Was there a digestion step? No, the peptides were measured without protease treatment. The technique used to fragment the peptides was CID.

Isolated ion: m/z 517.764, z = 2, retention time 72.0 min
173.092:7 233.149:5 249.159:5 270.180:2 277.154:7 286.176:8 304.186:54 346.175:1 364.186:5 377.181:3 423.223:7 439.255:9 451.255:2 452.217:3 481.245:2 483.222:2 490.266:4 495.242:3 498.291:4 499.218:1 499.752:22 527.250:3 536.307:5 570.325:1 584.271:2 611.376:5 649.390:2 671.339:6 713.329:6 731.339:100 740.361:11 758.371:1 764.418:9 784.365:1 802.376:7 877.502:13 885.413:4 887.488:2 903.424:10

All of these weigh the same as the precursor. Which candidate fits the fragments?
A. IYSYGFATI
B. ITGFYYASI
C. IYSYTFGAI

A
Totals of matched b and y ions: 12 for A, 1 for B and 6 for C.

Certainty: 99%
Annotated peaks:
- int AT, 173.092
- y2, 233.149
- a2, 249.159
- b2, 277.154
- y3-H2O, 286.176
- y3, 304.186
- b3-H2O, 346.175
- b3, 364.186
- int GFAT, 377.181
- y4, 451.255
- y5-H2O, 490.266
- b4, 527.250
- b5, 584.271
- y6, 671.339
- b6-H2O, 713.329
- b6, 731.339
- y7-H2O, 740.361
- y7, 758.371
- b7-H2O, 784.365
- b7, 802.376
- b8-H2O, 885.413
- b8, 903.424
Looks chimeric with: GVIDLIFEK [z=2] - b3 270.180, y3 423.223, b5 498.291, y4 536.307, b6 611.376, y5 649.390, y6 764.418, y7 877.502, b8 887.488